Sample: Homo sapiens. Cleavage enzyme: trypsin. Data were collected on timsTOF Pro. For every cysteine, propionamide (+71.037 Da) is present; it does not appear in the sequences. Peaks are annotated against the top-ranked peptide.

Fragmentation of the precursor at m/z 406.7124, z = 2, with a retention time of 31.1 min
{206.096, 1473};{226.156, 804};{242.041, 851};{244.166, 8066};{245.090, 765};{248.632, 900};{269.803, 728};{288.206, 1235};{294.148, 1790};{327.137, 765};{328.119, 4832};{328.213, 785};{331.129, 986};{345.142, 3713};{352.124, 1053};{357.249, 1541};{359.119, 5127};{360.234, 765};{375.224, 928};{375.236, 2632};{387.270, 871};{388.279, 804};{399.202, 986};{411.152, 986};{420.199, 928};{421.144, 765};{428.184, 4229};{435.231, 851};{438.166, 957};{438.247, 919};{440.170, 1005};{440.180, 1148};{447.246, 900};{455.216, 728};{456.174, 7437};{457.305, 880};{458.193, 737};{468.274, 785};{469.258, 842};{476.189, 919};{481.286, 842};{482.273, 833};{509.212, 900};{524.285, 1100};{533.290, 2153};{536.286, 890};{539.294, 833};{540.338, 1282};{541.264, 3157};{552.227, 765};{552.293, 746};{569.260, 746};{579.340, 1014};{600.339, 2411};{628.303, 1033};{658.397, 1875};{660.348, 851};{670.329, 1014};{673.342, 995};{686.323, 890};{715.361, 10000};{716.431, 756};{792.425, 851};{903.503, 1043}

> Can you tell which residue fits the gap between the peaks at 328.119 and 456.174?
With a residue mass of 128.059, glutamine (Q) matches the gap of 128.055.

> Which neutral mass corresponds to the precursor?
The m/z less the proton mass (1.00728), all multiplied by 2, is 811.410 Da.

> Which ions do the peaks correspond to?
ion	m/z
y2-H2O	226.156
y2	244.166
b3	328.119
y3	357.249
internal-DDQ	359.119
b4-H2O	438.166
b4	456.174
y4-NH3	468.274
a5	541.264
b5-NH3	552.227
b5	569.260
y5	600.339
y6	715.361

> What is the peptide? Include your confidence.
* PDDQIPK: 95%

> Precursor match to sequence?
The deviation from the calculated m/z of 406.7111 is +3.3 ppm.

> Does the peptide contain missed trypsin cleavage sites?
None.

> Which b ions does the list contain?
b3, b4 and b5.

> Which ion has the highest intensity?
Ion y6 is the peak at m/z 715.361: the last 6 residues (DDQIPK), charge 1+.